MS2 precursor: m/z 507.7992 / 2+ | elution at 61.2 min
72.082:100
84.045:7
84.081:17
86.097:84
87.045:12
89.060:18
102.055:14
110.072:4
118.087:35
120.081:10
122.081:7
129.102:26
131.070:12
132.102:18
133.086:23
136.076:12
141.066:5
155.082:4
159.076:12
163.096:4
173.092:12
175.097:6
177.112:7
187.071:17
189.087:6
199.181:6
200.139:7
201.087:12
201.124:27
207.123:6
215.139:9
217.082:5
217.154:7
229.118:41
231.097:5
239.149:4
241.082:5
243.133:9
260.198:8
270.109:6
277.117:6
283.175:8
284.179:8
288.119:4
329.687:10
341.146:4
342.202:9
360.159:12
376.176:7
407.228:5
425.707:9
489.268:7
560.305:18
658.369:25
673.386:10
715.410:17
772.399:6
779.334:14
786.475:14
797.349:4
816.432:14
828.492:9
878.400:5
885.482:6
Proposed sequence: VELIAKNDL
P(correct): 85%
Competing matches: EVILENGKL - 5%
Different peptides fit this precursor.
Elemental formula: C45H79N11O15
Calculated monoisotopic mass: 1013.5757 Da
Explained intensity: 43%
Bond coverage: 5 of 8
Protein: Centrosomal protein of 44 kDa (CEP44, Q9C0F1)
Protein positions: 63-71
Taxon: Homo sapiens
Order not shown by the fragments: V1-E2, K6-D8
Fragment matches for the first candidate: 132.10 y1, 489.27 y4, 560.31 y5, 673.39 y6, 786.48 y7, 229.12 b2, 342.20 b3, 201.12 a2, 72.08 immonium V, 84.05 immonium E-18, 84.08 immonium K-17, 86.10 immonium L/I, 102.06 immonium E

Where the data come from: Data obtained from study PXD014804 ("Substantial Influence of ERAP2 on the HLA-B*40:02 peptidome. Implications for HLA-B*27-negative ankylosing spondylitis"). Taxon: Homo sapiens. Experimental condition: strain: HMy2.C1R transfected with HLA-B*40:02; material: B lymphoblastoid cells; extract: HLA class I-bound peptides (W6/32 immunoaffinity, acid elution). Undigested sample; no protease applied. Spectra were recorded on Q Exactive using HCD fragmentation.